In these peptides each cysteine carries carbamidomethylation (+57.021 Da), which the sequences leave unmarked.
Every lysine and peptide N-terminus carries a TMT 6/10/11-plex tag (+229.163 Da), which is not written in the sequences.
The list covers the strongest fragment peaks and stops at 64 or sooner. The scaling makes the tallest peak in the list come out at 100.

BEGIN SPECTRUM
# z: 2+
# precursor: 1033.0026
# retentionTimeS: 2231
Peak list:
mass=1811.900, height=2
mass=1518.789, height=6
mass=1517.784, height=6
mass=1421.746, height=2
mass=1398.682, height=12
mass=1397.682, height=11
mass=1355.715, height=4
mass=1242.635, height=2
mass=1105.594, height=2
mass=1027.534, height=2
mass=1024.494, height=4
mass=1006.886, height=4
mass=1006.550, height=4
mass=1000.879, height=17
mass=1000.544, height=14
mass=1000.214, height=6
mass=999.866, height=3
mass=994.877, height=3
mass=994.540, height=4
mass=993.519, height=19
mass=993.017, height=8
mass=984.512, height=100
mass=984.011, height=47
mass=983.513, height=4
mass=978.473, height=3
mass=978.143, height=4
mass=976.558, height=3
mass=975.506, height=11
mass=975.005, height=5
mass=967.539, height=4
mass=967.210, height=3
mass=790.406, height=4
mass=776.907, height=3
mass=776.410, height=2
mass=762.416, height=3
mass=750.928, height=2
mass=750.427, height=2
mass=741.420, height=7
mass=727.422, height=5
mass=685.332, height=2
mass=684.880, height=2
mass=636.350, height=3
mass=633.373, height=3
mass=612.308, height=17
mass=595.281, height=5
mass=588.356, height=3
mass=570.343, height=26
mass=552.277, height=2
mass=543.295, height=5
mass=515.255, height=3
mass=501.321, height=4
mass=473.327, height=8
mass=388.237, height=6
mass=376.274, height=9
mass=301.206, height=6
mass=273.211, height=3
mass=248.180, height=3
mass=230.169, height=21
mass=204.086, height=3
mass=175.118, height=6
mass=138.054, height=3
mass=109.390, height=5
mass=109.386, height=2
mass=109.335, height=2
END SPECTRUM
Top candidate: ASLS[Phospho]PQSSLCLPPNER
Probability: 90%
Alternatives: none found
Explained intensity: 57%
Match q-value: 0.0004
Source protein: Hypermethylated in cancer 1 protein (hic1, A0AB13A9Y4)
Protein positions: 229-244
Taxon: Danio rerio
Fragment annotation:
ion	m/z
y1	175.118
tag ion	230.169
a1	273.211
b1	301.206
b2	388.237
a3	473.327
b3	501.321
y4	515.255
b4-H3PO4	570.343
y5-NH3	595.281
y5	612.308
precursor-H3PO4^2	984.011
precursor-H3PO4^2 iso1	984.512
precursor-NH3^2	1024.494
b10-H3PO4	1242.635
b11-H3PO4	1355.715
y12	1397.682
y12 iso1	1398.682

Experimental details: Organism: Danio rerio. Conditions of this sample: material: liver; extract: IMAC phosphopeptide enrichment; tmt mix: wild type and elovl6 knockout livers. The enzyme used for digestion was trypsin. Data were collected with HCD fragmentation on Q Exactive Plus.